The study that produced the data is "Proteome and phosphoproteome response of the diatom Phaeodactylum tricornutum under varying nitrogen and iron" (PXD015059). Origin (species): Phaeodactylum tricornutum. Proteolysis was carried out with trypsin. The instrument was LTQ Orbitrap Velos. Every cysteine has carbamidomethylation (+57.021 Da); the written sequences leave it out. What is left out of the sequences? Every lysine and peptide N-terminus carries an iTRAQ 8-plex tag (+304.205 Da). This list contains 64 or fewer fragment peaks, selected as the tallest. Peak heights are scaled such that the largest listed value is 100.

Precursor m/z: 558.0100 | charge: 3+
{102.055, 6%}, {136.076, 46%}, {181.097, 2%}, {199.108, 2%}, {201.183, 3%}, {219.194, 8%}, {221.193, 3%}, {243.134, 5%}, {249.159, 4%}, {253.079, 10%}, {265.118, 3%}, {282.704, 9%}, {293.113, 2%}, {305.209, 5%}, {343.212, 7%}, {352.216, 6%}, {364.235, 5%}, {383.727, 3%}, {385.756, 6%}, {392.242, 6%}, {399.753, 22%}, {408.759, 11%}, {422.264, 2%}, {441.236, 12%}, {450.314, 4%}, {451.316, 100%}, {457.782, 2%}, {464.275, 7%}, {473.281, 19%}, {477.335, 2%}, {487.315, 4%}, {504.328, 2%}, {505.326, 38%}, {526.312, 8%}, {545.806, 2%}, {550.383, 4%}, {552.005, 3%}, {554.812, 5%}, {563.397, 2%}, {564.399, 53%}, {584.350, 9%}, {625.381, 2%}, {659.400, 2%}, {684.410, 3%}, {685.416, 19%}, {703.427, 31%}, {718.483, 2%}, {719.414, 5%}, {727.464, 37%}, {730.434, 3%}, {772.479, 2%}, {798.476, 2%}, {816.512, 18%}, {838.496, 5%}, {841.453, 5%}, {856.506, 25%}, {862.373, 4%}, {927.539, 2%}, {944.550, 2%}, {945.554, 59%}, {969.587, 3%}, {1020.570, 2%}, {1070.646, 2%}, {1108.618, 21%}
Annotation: immonium E at 102.055 | immonium Y at 136.076 | internal PT-H2O at 181.097 | internal PT at 199.108 | internal IE at 243.134 | internal EY-CO at 265.118 | y2++ at 282.704 | internal EY at 293.113 | whole tag at 305.209 | y3++ at 364.235 | b1 at 392.242 | internal PTIE at 441.236 | y1 at 451.316 | a2 at 477.335 | b2-H2O at 487.315 | b2 at 505.326 | precursor-H2O+++ at 552.005 | y2 at 564.399 | y7++ at 584.350 | b4-H2O at 685.416 | b4 at 703.427 | y3 at 727.464 | b5 at 816.512 | y4-H2O at 838.496 | y4 at 856.506 | b6-H2O at 927.539 | b6 at 945.554 | y5 at 969.587 | y6 at 1070.646 | b7 at 1108.618
Best candidate: SIPTIEYLK
How sure: 99%
Calculated mass: 1671.0068 Da
Matched intensity: 75%
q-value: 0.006
Protein match: Phosphoglycerate kinase (PGK1, Q9M7P7)
Protein's organism: Phaeodactylum tricornutum
Measured neutral mass: 1671.008 Da
Cleavage: one end was not made by the enzyme